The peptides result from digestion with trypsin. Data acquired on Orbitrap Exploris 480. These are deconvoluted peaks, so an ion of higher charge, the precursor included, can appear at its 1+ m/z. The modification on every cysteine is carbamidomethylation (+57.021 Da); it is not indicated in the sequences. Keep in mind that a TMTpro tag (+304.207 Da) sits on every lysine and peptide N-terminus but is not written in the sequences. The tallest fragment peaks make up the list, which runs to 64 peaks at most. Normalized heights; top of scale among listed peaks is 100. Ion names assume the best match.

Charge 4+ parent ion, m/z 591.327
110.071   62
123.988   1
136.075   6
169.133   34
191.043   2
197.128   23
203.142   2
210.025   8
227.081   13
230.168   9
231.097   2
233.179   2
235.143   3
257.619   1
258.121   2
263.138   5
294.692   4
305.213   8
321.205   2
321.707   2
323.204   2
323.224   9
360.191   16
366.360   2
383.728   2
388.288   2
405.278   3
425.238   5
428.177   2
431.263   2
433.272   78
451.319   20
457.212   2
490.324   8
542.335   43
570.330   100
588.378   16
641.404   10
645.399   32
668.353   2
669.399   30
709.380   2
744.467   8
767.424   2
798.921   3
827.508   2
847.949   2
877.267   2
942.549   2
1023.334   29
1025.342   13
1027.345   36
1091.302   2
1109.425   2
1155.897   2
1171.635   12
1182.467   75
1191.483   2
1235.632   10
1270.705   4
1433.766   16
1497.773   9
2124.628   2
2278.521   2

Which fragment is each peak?
110.071	immonium H
136.075	immonium Y
169.133	internal VP-CO
197.128	internal VP
231.097	internal TE
235.143	internal VY-CO
263.138	internal VY
294.692	y_2++
305.213	cleaved tag
323.204	y_3++
360.191	internal PVY
383.728	b_4++
405.278	a_1
433.272	b_1
451.319	y_1
542.335	a_2
570.330	b_2
588.378	y_2
641.404	a_3
645.399	y_3
669.399	b_3
744.467	y_4
798.921	y_11++
827.508	y_5-CH4SO
1171.635	y_8-CH4SO
1235.632	y_8
1270.705	y_9-CH4SO
1433.766	y_10-CH4SO
1497.773	y_10

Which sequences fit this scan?
* QHVPVYVTENM[+15.9949]VGHK - 0.99